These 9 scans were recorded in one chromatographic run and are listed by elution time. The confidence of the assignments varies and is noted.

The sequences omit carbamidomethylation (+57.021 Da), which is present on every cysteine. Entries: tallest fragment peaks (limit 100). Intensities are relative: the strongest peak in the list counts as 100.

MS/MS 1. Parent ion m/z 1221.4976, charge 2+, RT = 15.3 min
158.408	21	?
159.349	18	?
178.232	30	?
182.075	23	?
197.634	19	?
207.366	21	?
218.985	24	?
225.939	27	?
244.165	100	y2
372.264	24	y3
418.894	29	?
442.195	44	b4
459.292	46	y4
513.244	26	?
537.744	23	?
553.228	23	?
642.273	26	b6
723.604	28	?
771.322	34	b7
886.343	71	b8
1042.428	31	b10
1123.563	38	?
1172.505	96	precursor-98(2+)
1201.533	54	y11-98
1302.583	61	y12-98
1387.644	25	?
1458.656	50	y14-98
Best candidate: (pyro)-QKSDAEEDGVTGS(ph)QDEEDSKPK 0.80; else (pyro)-QKSDAEEDGVTGSQDEEDS(ph)KPK 0.05
Species: Mus musculus | Precursor neutral mass: 2440.981 Da

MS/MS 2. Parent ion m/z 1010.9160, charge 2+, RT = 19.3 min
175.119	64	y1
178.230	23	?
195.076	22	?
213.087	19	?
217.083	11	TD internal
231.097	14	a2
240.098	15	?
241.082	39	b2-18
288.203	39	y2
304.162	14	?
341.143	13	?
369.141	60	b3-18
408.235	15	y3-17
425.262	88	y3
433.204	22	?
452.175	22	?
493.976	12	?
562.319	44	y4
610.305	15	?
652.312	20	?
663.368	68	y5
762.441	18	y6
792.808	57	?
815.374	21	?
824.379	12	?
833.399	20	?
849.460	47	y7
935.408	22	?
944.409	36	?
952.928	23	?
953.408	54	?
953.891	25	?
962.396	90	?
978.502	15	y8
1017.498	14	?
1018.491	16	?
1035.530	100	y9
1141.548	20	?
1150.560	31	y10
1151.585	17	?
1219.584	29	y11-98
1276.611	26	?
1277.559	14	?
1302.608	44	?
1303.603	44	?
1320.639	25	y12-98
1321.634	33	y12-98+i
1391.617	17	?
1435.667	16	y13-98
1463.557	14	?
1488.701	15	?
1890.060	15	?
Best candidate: EEQTDTS(ph)DGESVTHHIR 0.90; else EEQTDT(ph)SDGESVTHHIR 0.05
Mods: phosphorylation on S7 | Share of listed intensity explained: 48% | Species: Mus musculus | Precursor neutral mass: 2019.817 Da

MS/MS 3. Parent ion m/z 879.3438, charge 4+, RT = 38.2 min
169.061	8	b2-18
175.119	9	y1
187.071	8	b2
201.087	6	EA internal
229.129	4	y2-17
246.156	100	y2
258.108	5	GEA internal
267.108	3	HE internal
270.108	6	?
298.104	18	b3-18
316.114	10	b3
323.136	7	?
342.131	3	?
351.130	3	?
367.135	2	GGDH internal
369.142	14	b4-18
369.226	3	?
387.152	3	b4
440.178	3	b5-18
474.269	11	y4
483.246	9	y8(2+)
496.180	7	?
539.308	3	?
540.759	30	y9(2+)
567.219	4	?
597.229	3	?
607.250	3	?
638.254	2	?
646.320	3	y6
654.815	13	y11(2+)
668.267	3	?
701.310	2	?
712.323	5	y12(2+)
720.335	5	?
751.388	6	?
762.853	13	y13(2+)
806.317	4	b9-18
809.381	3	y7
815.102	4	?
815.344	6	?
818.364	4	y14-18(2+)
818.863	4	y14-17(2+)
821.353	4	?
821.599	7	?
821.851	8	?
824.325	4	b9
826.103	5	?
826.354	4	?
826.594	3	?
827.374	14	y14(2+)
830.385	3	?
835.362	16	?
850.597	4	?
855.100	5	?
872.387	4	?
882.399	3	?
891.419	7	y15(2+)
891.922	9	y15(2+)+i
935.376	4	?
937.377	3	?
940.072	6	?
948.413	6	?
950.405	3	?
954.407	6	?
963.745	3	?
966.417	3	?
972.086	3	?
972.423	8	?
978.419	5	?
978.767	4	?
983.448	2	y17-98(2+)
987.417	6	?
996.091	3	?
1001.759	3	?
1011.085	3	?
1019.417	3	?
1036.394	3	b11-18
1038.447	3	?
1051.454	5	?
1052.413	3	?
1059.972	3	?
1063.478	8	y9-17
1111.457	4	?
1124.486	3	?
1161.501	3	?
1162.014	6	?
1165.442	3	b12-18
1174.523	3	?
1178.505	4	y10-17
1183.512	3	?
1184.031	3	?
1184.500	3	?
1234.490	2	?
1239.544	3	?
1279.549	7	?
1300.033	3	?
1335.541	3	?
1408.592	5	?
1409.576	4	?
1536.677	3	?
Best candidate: EGEAAGGDHETES(ph)TS(ph)DKETDIDDRYGDLDAR 0.40; else EGEAAGGDHET(ph)ESTS(ph)DKETDIDDRYGDLDAR 0.25; else EGEAAGGDHETEST(ph)S(ph)DKETDIDDRYGDLDAR 0.25
Species: Mus musculus | Precursor neutral mass: 3513.346 Da

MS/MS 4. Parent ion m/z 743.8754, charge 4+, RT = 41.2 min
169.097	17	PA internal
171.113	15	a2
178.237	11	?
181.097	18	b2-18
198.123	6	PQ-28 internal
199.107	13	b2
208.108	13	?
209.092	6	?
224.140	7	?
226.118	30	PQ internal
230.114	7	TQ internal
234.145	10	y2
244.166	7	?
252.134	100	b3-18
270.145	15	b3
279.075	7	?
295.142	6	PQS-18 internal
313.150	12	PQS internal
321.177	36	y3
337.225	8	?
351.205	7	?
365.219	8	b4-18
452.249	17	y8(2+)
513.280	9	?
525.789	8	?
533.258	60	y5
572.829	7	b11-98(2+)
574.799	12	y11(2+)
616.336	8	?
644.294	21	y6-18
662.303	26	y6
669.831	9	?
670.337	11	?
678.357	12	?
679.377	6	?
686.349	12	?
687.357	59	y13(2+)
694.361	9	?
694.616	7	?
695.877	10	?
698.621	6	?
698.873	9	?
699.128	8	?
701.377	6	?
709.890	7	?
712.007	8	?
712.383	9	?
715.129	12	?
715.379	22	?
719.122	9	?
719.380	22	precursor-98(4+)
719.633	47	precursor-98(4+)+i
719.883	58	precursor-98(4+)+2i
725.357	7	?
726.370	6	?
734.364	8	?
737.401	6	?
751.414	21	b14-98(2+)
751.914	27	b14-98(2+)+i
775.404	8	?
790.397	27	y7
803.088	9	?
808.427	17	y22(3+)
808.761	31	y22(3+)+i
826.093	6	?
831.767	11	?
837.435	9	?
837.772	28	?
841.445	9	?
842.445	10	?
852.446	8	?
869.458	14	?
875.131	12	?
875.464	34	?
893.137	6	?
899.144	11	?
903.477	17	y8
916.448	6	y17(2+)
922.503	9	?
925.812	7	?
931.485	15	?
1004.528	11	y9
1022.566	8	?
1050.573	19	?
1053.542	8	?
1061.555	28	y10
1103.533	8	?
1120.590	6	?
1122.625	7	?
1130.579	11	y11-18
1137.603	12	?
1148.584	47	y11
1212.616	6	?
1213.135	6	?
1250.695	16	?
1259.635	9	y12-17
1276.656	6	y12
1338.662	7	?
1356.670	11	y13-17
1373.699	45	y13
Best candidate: TPALS(ph)PQRPLTTQQPQSGTLKEPDSSK 0.85; else TPALSPQRPLT(ph)TQQPQSGTLKEPDSSK 0.05; else T(ph)PALSPQRPLTTQQPQSGTLKEPDSSK 0.05
Mods: phosphorylation on S5 | Share of listed intensity explained: 61% | Species: Mus musculus | Precursor neutral mass: 2971.472 Da

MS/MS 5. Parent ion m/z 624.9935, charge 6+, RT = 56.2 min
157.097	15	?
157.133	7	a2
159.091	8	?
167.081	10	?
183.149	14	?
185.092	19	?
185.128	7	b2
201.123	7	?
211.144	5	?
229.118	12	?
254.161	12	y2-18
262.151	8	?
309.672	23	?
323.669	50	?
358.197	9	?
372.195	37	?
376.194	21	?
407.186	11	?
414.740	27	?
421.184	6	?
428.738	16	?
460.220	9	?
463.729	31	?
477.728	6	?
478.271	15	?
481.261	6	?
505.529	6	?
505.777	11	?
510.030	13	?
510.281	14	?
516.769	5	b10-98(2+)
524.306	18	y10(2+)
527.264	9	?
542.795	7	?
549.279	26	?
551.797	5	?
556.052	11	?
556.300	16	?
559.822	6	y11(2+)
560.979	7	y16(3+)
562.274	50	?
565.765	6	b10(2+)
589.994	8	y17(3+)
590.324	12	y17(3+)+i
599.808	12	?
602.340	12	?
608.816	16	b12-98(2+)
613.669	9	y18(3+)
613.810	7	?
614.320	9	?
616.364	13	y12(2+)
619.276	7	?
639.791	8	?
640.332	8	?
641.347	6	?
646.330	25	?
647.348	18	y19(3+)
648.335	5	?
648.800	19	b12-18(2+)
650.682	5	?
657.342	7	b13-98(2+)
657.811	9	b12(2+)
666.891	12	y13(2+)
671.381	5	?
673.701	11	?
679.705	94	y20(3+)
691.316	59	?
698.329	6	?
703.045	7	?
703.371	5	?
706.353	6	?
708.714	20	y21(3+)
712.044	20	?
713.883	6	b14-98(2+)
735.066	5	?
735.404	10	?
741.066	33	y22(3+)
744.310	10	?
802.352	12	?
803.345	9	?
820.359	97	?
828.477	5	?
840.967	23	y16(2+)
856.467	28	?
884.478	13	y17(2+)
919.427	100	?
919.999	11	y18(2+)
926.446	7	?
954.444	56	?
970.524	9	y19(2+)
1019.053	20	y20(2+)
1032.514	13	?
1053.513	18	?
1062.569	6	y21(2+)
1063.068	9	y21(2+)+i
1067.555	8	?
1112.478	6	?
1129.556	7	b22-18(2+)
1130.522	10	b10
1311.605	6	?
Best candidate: IAKTPS(ph)PPEEPSPLPSPTASPNHTLAPASPAPVRPR 0.60; else IAKT(ph)PSPPEEPSPLPSPTASPNHTLAPASPAPVRPR 0.30
Precursor neutral mass: 3743.917 Da

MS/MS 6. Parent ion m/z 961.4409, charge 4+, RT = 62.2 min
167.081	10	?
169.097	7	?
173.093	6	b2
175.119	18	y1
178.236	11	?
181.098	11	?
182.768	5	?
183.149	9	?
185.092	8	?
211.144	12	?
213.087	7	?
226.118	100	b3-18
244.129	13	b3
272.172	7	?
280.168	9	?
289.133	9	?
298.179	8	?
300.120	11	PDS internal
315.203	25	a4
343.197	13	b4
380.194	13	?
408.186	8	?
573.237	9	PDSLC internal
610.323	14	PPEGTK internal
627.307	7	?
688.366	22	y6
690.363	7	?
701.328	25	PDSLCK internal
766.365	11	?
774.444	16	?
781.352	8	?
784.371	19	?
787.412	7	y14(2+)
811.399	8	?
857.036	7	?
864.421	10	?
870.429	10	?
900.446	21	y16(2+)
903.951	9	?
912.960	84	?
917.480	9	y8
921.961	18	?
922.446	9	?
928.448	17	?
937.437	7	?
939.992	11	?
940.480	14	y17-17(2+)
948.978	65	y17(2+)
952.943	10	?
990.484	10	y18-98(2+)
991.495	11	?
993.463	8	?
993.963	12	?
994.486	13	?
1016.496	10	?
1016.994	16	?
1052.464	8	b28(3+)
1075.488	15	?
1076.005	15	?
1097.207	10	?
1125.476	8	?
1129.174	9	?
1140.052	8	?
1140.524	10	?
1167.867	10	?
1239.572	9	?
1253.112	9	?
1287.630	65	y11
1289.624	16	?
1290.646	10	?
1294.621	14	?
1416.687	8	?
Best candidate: ATAVPDSLCKT(ph)PEDIST(ph)PPEGTKPCLQTPVTSER 0.35; else ATAVPDS(ph)LCKT(ph)PEDISTPPEGTKPCLQTPVTSER 0.15; else ATAVPDS(ph)LCKTPEDIST(ph)PPEGTKPCLQTPVTSER 0.15; else ATAVPDSLCKT(ph)PEDIS(ph)TPPEGTKPCLQTPVTSER 0.10
Precursor neutral mass: 3841.734 Da

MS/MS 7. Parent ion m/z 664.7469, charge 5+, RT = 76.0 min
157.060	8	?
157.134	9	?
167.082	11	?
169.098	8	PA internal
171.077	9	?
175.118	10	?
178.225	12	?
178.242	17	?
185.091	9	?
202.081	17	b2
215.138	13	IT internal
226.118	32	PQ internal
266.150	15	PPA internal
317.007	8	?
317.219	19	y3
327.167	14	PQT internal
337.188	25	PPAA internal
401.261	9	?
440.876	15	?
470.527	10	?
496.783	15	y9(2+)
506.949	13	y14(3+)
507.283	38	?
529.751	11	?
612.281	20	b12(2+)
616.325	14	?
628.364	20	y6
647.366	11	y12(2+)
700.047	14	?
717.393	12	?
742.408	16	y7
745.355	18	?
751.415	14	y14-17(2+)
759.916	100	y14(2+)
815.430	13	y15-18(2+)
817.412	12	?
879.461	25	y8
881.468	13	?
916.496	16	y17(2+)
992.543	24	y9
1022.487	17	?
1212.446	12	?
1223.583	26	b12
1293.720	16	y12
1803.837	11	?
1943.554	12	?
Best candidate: NSSAITS(ph)PKGSLPPAALEPQTTVIHNPVDGIK 0.50; else NSS(ph)AITSPKGSLPPAALEPQTTVIHNPVDGIK 0.15; else NSSAITSPKGS(ph)LPPAALEPQTTVIHNPVDGIK 0.10; else NSSAIT(ph)SPKGSLPPAALEPQTTVIHNPVDGIK 0.10
Species: Mus musculus | Precursor neutral mass: 3318.698 Da

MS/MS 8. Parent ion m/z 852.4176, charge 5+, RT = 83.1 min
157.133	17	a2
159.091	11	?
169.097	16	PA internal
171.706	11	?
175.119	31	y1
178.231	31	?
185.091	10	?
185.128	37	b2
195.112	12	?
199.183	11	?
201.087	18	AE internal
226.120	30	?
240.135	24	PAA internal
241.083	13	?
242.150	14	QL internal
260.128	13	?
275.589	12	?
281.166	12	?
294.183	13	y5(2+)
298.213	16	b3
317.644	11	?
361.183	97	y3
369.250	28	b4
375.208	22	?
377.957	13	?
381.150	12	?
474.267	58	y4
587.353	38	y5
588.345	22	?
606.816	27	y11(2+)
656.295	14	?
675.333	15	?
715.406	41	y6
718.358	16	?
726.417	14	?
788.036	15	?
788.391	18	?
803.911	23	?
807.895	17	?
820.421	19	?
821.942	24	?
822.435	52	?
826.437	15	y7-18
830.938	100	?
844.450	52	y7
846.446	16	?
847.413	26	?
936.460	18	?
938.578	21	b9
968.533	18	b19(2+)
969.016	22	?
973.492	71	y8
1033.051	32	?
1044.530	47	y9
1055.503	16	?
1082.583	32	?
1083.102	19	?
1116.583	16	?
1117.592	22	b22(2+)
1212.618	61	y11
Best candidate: IALALNKVDGPDVALKDSDQVAQSDGEES(ph)PAAEEQLLGER 0.65; else IALALNKVDGPDVALKDSDQVAQS(ph)DGEESPAAEEQLLGER 0.20; else IALALNKVDGPDVALKDS(ph)DQVAQSDGEESPAAEEQLLGER 0.05
Species: Mus musculus | Precursor neutral mass: 4257.052 Da

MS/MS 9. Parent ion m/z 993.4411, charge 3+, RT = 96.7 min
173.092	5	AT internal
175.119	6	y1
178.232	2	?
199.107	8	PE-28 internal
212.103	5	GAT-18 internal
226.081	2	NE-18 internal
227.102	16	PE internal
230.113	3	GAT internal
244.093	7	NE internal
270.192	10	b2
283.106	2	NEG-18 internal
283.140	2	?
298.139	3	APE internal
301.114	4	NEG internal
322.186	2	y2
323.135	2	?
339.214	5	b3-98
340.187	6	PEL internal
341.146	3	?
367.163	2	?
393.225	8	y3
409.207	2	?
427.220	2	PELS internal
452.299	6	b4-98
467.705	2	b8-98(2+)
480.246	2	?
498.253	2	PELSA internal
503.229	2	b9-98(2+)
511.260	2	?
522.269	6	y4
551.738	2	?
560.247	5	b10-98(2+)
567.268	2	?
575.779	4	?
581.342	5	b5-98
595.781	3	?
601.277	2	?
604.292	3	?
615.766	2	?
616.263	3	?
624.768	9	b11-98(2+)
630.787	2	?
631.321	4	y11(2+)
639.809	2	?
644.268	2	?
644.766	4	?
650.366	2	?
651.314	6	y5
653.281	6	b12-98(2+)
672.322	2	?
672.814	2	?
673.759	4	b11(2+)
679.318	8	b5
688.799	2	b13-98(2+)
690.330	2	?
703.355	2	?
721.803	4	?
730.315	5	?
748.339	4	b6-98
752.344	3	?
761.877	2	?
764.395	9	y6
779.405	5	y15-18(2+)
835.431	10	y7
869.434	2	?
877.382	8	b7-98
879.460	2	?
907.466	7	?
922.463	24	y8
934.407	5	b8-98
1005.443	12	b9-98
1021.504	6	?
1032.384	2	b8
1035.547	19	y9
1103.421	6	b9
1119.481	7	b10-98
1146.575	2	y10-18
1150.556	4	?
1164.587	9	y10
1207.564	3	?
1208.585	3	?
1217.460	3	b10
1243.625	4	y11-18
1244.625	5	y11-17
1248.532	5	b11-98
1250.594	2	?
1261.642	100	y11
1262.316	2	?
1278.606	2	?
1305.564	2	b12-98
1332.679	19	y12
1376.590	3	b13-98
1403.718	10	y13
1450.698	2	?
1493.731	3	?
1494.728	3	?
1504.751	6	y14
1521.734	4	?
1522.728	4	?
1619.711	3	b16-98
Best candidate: RLS(ph)LES(ph)EGANEGATAAPELSALEEAFR 0.99
Mods: phosphorylation on S3 and phosphorylation on S6 | Share of listed intensity explained: 79% | Species: Mus musculus | Precursor neutral mass: 2977.301 Da

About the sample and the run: The sample is from Mus musculus. Recorded for this sample: strain: C57; material: sensorimotor cortex homogenate; treatment: alpha-synuclein preformed fibrils; time: 3 months post-injection; extract: phosphopeptide enrichment (PolyMAC). The digestion used trypsin. The spectra come from Orbitrap Fusion Lumos, and fragmentation was by HCD.